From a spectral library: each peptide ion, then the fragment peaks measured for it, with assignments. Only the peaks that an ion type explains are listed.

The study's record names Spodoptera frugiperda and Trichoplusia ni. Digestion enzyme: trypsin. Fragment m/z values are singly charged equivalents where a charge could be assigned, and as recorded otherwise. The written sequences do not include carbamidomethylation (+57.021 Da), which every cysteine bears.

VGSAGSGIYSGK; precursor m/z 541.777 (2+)
1. [983.4816,100] <y(11)>
2. [768.3962,96] <y(8)>
3. [157.0970,28] <b(2)>
4. [624.3345,22] <y(6)>
5. [839.4284,14] <y(9)>
6. [926.4608,13] <y(10)>
7. [129.1024,12] <a(2)>
8. [244.1290,10] <b(3)>
9. [147.1128,10] <y(1)>
10. [291.1666,8] <y(3)>
11. [297.1557,8] <b(4)-H2O>
12. [483.2381,7] <y(11)-H2O²⁺>
13. [711.3708,7] <y(7)>
Conf.: 99%

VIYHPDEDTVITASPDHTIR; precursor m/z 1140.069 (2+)
1. [1766.8575,100] <y(16)>
2. [2279.1316,47] <precursor>
3. [526.3093,30] <y(4)>
4. [485.2873,20] <a(4)>
5. [1903.9150,16] <y(17)>
6. [1110.5925,15] <y(10)>
7. [513.2827,15] <b(4)>
8. [1885.9008,15] <y(17)-H2O>
9. [273.1337,13] <internal YH-CO>
10. [997.4987,12] <y(9)>
11. [1310.7137,9] <y(12)>
12. [301.1306,9] <internal YH>
13. [738.3961,8] <y(6)>
14. [1425.7201,8] <y(13)>
15. [2066.9871,6] <y(18)>
16. [1554.7722,5] <y(14)>
17. [213.1607,4] <b(2)>
18. [1209.6587,3] <y(11)>
19. [969.4337,3] <b(8)>
20. [1749.8134,3] <y(16)-NH3>
21. [1169.5525,2] <b(10)>
22. [457.1563,2] <internal PDED>
23. [826.4092,2] <y(15)-H2O²⁺>
24. [1748.8594,2] <y(16)-H2O>
25. [235.1197,2] <internal HP>
26. [825.4260,2] <y(7)>
27. [854.4122,2] <b(7)>
28. [376.2208,2] <b(3)>
29. [175.1188,2] <y(1)>
30. [896.4515,2] <y(8)>
31. [725.3514,2] <b(6)>
32. [1131.5687,2] <precursor-NH3²⁺>
33. [185.1637,1] <a(2)>
Conf.: 99%